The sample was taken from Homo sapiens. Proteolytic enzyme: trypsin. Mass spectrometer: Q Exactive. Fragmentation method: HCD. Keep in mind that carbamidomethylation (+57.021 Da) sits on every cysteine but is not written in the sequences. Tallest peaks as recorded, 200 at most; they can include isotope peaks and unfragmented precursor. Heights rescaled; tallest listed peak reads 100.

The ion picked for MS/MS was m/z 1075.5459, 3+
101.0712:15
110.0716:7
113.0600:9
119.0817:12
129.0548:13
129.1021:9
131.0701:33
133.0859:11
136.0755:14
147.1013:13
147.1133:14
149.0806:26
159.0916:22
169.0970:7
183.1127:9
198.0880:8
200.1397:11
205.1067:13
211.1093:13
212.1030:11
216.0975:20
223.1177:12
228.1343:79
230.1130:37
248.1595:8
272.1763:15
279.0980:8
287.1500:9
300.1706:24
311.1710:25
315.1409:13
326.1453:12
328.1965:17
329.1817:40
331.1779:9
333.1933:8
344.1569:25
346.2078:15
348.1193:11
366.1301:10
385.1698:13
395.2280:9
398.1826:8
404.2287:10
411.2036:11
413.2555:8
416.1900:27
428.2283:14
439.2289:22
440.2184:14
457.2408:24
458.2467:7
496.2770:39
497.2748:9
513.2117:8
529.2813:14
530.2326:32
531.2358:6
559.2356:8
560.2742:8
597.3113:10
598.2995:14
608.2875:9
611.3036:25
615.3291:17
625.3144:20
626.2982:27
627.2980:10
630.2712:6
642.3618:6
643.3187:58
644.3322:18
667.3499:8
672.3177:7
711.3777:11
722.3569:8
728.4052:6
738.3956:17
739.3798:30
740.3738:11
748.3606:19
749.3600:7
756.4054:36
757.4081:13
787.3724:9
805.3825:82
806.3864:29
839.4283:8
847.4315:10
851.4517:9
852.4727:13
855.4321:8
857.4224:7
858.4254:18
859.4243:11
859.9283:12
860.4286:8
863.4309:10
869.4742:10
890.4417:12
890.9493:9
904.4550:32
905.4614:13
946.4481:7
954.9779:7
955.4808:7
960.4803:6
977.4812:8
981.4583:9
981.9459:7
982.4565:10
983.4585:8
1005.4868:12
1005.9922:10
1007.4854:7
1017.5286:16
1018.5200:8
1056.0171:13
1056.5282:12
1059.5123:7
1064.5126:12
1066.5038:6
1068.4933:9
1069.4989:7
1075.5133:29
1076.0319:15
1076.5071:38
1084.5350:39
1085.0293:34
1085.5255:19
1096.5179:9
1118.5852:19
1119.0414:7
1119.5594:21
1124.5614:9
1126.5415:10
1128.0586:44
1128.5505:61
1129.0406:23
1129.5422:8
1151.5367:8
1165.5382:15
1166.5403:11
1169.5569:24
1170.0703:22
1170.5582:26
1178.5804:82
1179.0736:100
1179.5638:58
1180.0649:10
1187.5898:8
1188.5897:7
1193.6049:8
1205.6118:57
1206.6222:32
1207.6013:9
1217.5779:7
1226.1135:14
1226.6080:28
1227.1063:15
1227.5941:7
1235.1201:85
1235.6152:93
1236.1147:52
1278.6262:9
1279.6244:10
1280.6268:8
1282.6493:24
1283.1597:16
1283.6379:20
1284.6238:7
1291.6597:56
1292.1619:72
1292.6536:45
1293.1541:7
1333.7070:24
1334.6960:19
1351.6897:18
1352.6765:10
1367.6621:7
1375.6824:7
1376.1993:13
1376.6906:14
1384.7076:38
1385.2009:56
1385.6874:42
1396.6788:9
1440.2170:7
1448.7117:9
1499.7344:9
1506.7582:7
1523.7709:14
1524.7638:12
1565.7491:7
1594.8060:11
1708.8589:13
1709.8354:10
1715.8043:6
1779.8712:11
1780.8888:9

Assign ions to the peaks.
Imm-Q	101.0712
Imm-H	110.0716
y1-H2O	129.1021
y1	147.1133
Imm-W	159.0916
int(NT-H2O)	198.0880
a2	200.1397
b2-NH3	211.1093
int(TQ-H2O)	212.1030
int(NT)	216.0975
b2	228.1343
int(TQ)	230.1130
y2	248.1595
int(WL-CO)	272.1763
int(WL)	300.1706
b3-H2O	311.1710
int(NTQ-H2O)	326.1453
b3	329.1817
int(NTQ)	344.1569
y3	395.2280
int(TQW-H2O)	398.1826
int(WLL)	413.2555
int(TQW)	416.1900
int(QWL)	428.2283
b4-H2O	439.2289
b4-NH3	440.2184
b4	457.2408
b4 M+1	458.2467
y4	496.2770
int(NTQW)	530.2326
int(NTQW) M+1	531.2358
y5	611.3036
b5-H2O	625.3144
b5-NH3	626.2982
b5-NH3 M+1	627.2980
b5	643.3187
y12++	667.3499
a6	728.4052
b6-H2O	738.3956
b6-NH3	739.3798
y6	748.3606
y6 M+1	749.3600
b6	756.4054
b6 M+1	757.4081
y7-H2O	787.3724
y7	805.3825
y7 M+1	806.3864
b7-NH3	852.4727
b7	869.4742
y16++	890.4417
y16++ M+1	890.9493
y8	904.4550
y8 M+1	905.4614
y17-NH3++	946.4481
y17++	954.9779
y17++ M+1	955.4808
y18++	1005.4868
y18++ M+1	1005.9922
y9	1017.5286
y19++	1056.0171
y19++ M+1	1056.5282
y20++	1084.5350
y20++ M+1	1085.0293
y20++ M+2	1085.5255
y10	1118.5852
y21-H2O++	1119.0414
y21++	1128.0586
y21++ M+1	1128.5505
y22-H2O++	1169.5569
y22++	1178.5804
y22++ M+1	1179.0736
y11-H2O	1187.5898
y11-H2O M+1	1188.5897
y11	1205.6118
y11 M+1	1206.6222
y23-H2O++	1226.1135
y23-NH3++	1226.6080
y23-NH3++ M+1	1227.1063
y23++	1235.1201
y23++ M+1	1235.6152
y23++ M+2	1236.1147
y24-H2O++	1282.6493
y24-H2O++ M+1	1283.1597
y24++	1291.6597
y24++ M+1	1292.1619
y24++ M+2	1292.6536
y24++ M+3	1293.1541
y12	1333.7070
y25-H2O++	1375.6824
y25-NH3++	1376.1993
y25-NH3++ M+1	1376.6906
y25++	1384.7076
y25++ M+1	1385.2009
y26-NH3++	1440.2170
y26++	1448.7117
b14-NH3	1499.7344
y13-NH3	1506.7582
y13	1523.7709
y13 M+1	1524.7638
y14	1594.8060
y15	1708.8589
y16	1779.8712
y16 M+1	1780.8888

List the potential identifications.
INTQWLLTSGTTEANAW[Trp->Kynurenin]KSTLVGHDTFTK - 0.90

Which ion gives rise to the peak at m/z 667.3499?
It is y12++ at m/z 667.3499: the last 12 residues (KSTLVGHDTFTK), charge 2+.

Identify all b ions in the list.
b2, b3, b4, b5, b6 and b7.

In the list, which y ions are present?
y1, y2, y3, y4, y5, y6, y7, y8, y9, y10, y11, y12, y13, y14, y15, y16, y17, y18, y19, y20, y21, y22, y23, y24, y25 and y26.

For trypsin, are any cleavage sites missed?
Uncut after K18; total 1.